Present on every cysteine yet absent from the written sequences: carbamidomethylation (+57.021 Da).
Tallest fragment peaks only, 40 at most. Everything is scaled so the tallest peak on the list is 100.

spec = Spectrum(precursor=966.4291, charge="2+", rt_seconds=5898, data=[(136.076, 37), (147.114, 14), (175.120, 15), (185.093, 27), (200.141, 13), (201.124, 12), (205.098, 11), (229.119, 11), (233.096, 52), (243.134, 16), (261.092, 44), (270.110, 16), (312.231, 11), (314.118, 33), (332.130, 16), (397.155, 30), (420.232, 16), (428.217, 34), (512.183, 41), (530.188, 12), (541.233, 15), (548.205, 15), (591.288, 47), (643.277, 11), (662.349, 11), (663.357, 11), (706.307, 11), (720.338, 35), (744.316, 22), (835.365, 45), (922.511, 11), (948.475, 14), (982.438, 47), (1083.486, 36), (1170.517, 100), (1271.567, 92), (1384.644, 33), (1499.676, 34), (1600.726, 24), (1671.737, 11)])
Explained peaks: y1 +K 147.114 | y3 +CI 420.232 | y6 +EGN 720.338 | y7 +D 835.365 | y8 +F 982.438 | y9 +T 1083.486 | y10 +S 1170.517 | y11 +T 1271.567 | y12 +L 1384.644 | y13 +D 1499.676 | y14 +T 1600.726 | b2 +EM 261.092 | b3 +A 332.130 | b5 +TD 548.205 | b3-H2O 314.118 | b6-H2O 643.277 | a2 233.096 | int(DL-CO) 201.124 | int(DL) 229.119
Rank 1: EMATDLTSTFDEGNCIK
Estimated confidence: firm, 99%
PTMs: only the fixed ones; Formula: C79H126N20O32S2; Theoretical neutral mass: 1930.8288 Da; Precursor error: +7.7 ppm; Matched intensity: 62%; Cleavages seen: 12 of 16; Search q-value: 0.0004; Protein match: Sterol carrier protein 2 (NEMVEDRAFT_v1g207642, A7S6P2); Neutral mass: 1930.844 Da; Peptide ends: one end was not made by the enzyme; Residues the ladder does not order: E1-M2, E12-N14, C15-I16

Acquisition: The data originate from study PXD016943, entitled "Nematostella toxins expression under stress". The analysed material came from Nematostella vectensis. Digested with trypsin. The fragmentation method was HCD, and the measurements were made on Q Exactive.